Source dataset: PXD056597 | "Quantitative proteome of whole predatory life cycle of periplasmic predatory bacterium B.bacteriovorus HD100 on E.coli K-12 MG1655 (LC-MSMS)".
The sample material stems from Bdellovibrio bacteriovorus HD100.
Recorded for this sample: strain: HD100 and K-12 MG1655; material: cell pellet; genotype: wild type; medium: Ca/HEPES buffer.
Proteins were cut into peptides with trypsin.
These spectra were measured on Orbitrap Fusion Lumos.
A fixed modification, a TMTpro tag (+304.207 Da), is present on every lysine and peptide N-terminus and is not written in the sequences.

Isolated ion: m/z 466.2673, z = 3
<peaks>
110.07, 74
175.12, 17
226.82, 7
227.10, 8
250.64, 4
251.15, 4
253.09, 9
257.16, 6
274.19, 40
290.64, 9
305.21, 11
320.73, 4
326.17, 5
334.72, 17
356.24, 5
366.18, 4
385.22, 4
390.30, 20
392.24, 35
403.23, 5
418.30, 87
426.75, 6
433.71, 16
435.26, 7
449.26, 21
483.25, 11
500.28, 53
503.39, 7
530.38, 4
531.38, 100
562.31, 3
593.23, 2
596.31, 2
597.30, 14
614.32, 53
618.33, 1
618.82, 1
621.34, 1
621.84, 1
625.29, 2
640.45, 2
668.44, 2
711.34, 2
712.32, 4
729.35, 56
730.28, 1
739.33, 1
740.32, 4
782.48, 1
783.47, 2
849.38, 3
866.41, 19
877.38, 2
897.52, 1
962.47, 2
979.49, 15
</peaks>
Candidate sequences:
  ILHDNPEVR, 99%
Share of listed intensity explained: 92% | Bond coverage: 8 of 8 | Source protein: Efflux transporter (nolG, Q6MIU0) | Position in protein: 602-610 | Protein's organism: Bdellovibrio bacteriovorus | Residues the ladder does not order: none
Matched peaks:
<peaks>
110.07, 74 immonium H
175.12, 17 y1
226.82, 7 ?
227.10, 8 int. PE
250.64, 4 y4^2+
251.15, 4 int. LH
253.09, 9 int. HD
257.16, 6 y2-NH3
274.19, 40 y2
290.64, 9 ?
305.21, 11 whole tag
320.73, 4 ?
326.17, 5 int. PEV
334.72, 17 b3^2+
356.24, 5 ?
366.18, 4 int. LHD
385.22, 4 y3-H2O
390.30, 20 a1
392.24, 35 b4^2+
403.23, 5 y3
418.30, 87 b1
426.75, 6 ?
433.71, 16 y7^2+
435.26, 7 ?
449.26, 21 b5^2+
483.25, 11 y4-NH3
500.28, 53 y4
503.39, 7 a2
530.38, 4 ?
531.38, 100 b2
562.31, 3 b7^2+
593.23, 2 ?
596.31, 2 y5-H2O
597.30, 14 y5-NH3
614.32, 53 y5
618.33, 1 ?
618.82, 1 ?
621.34, 1 ?
621.84, 1 ?
625.29, 2 ?
640.45, 2 a3
668.44, 2 b3
711.34, 2 y6-H2O
712.32, 4 y6-NH3
729.35, 56 y6
730.28, 1 ?
739.33, 1 ?
740.32, 4 ?
782.48, 1 ?
783.47, 2 b4
849.38, 3 y7-NH3
866.41, 19 y7
877.38, 2 ?
897.52, 1 b5
962.47, 2 y8-NH3
979.49, 15 y8
</peaks>